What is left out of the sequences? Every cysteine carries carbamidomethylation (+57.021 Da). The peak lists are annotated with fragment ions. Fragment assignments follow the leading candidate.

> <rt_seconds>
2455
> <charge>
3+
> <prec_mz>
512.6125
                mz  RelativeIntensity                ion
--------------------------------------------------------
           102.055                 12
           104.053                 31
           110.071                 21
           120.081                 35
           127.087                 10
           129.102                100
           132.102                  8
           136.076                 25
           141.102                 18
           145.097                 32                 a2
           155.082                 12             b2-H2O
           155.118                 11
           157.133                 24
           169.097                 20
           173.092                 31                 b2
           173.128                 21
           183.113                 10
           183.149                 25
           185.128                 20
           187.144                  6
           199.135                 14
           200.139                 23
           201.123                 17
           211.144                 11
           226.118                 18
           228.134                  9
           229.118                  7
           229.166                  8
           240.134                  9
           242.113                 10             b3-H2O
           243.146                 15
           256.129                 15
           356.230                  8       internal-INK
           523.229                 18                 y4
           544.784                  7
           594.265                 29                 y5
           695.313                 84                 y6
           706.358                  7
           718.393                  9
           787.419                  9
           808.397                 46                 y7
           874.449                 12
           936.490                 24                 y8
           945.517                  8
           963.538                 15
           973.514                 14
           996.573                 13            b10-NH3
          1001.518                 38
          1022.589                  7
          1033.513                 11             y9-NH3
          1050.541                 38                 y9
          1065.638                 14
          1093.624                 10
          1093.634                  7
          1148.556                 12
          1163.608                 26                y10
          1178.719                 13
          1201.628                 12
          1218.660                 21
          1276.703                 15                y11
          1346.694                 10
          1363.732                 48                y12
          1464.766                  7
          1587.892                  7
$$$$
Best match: ATSLINKITASRTC [0.99]
Precursor error: +1.3 ppm; Intensity explained: 36%; Bonds covered: 9 of 13; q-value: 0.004; Precursor neutral mass: 1534.816 Da

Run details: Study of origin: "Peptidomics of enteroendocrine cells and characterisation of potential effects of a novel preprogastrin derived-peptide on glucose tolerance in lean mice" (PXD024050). Sample species: Mus musculus. Digestion protocol: none (no protease). Acquired on Q Exactive.